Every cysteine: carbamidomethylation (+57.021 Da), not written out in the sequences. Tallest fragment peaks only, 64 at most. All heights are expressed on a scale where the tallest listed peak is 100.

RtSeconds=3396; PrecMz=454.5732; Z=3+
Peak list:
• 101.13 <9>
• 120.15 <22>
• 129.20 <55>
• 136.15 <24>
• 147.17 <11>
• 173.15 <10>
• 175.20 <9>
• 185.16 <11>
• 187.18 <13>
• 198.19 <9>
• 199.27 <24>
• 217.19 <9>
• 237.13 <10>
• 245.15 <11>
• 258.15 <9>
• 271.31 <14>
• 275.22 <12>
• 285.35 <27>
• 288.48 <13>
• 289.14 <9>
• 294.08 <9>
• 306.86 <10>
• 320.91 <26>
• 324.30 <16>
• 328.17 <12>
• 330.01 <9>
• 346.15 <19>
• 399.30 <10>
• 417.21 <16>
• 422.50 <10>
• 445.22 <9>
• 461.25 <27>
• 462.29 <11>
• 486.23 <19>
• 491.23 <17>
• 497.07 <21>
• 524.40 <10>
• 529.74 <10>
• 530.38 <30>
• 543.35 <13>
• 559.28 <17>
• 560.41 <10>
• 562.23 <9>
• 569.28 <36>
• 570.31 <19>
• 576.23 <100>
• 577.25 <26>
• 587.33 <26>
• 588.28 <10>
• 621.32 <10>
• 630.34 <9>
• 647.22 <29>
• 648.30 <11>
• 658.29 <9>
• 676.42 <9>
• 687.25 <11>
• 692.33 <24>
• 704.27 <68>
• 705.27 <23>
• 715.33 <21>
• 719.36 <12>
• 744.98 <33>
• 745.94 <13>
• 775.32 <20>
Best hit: GKEASGGAKNLDSK
Estimated confidence: 95%
Elemental formula: C55H96N18O22; Monoisotopic mass: 1360.6947 Da; Mass error: +2.3 ppm; Intensity explained: 38%; Protein's organism: Mus musculus
Matched peaks: 129.20 y_1-H2O+; 147.17 y_1+; 237.13 b_5++; 294.08 b_7++; 524.40 y_11++; 530.38 b_6+; 569.28 b_7-H2O+; 576.23 y_5+; 577.25 y_5+ iso1; 587.33 b_7+; 588.28 b_7+ iso1; 658.29 b_8+; 704.27 y_6+; 705.27 y_6+ iso1; 775.32 y_7+

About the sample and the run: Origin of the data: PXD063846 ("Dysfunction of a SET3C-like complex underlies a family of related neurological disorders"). organism=Mus musculus. Recorded for this sample: material: cells; treatment: bait: wild-type EGFP-ANKRD11. Digestion: trypsin. Fragmentation by HCD. Fragment tolerance: 0.5 m/z.